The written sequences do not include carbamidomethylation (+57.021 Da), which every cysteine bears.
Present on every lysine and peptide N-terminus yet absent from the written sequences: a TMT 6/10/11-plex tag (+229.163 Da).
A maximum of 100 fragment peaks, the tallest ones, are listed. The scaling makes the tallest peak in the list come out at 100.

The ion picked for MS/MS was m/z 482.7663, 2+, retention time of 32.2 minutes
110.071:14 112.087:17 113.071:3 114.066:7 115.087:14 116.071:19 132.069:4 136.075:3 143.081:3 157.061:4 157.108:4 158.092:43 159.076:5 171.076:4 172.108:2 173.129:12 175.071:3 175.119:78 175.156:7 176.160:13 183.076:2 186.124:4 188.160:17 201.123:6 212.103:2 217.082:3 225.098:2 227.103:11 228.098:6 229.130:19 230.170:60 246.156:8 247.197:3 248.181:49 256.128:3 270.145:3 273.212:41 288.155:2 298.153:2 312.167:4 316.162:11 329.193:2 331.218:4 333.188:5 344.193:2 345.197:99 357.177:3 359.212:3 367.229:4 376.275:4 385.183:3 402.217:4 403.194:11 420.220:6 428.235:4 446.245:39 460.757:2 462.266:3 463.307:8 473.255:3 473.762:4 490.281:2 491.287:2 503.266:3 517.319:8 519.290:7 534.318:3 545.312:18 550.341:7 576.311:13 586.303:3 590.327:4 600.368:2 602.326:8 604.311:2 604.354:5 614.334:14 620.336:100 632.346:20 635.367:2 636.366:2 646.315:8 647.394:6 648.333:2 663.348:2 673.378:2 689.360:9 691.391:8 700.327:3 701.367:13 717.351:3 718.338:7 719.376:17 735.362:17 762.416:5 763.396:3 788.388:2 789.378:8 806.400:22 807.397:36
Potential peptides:
1. N[Deamidated]TVSSAR: almost certain, 99%
Mods: deamidation on N1
Elemental formula: C36[13C]4H70N11[15N]O15
Precursor mass error: -0.8 ppm
Explained intensity: 58%
Cleavages seen: 6 of 6
Species: Homo sapiens
Measured neutral mass: 963.518 Da
Ions assigned:
112.09: imm. R-NH3
157.06: internal SS-H2O
157.11: y1-H2O
158.09: y1-NH3
159.08: internal SA
173.13: internal TV-CO
175.07: internal SS
175.12: y1
201.12: internal TV
229.13: y2-NH3
230.17: whole tag
246.16: y2
270.15: internal TVS-H2O
288.16: internal TVS
316.16: y3-NH3
333.19: y3
345.20: b1
403.19: y4-NH3
420.22: y4
428.24: b2-H2O
446.25: b2
473.76: precursor-H2O 2+
517.32: a3
519.29: y5
545.31: b3
602.33: y6-H2O
604.35: a4
614.33: b4-H2O
620.34: y6
632.35: b4
701.37: b5-H2O
719.38: b5

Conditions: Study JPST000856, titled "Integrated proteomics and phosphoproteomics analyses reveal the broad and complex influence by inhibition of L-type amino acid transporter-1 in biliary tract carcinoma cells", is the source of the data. Biological source: Homo sapiens. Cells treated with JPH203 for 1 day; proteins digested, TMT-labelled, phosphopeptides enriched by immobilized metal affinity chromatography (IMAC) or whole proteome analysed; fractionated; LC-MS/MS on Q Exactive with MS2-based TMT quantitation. Recorded for this sample: strain: KKU-213; material: biliary tract cancer cells; extract: whole proteome. Proteins were cut into peptides with trypsin. MS/MS acquired on Q Exactive.